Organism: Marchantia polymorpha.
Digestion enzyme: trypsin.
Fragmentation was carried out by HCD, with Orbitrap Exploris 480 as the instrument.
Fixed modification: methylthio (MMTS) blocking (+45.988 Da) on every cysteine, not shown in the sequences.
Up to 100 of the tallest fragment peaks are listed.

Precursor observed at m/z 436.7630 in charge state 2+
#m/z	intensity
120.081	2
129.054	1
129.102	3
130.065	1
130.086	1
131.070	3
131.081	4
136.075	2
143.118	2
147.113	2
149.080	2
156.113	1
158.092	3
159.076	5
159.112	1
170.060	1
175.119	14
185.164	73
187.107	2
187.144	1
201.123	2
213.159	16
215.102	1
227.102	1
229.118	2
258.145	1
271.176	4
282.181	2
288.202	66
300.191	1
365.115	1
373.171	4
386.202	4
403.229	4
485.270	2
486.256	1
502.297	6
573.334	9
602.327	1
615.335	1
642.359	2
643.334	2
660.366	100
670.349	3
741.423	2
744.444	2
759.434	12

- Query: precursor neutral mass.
  871.511 Da, calculated as (m/z − 1.00728) × 2.

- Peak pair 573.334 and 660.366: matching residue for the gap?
  gap=87.032; residue=serine (S); residue mass=87.032

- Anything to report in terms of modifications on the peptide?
  Nope.

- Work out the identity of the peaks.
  [(175.119, "y(1)"), (288.202, "y(2)"), (403.229, "y(3)"), (502.297, "y(4)"), (573.334, "y(5)"), (660.366, "y(6)"), (759.434, "y(7)"), (213.159, "b(2)"), (300.191, "b(3)"), (158.092, "y(1)-NH3"), (271.176, "y(2)-NH3"), (386.202, "y(3)-NH3"), (485.270, "y(4)-NH3"), (642.359, "y(6)-H2O"), (643.334, "y(6)-NH3"), (741.423, "y(7)-H2O"), (282.181, "b(3)-H2O"), (185.164, "a(2)"), (131.081, "int(SA-CO)"), (159.076, "int(SA)"), (159.112, "int(VS-CO)"), (187.107, "int(VS)"), (201.123, "int(DL-CO)"), (215.102, "int(VD)"), (229.118, "int(DL)"), (258.145, "int(VSA)"), (373.171, "int(SAVD)")]

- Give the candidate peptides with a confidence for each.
  LVSAVDLR
Match confidence: confident, 99%
Other candidates: none

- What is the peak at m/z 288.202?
  The annotation at m/z 288.202 is y(2), which stands for the last 2 residues (LR), charge 1+.

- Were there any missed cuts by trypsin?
  No, none.

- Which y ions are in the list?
  y1, y2, y3, y4, y5, y6 and y7.

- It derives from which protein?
  Uncharacterized protein (Mp_6g02820, A0AAF6BMW8), residues 247 to 254; it is shared, with other genes numbering 1.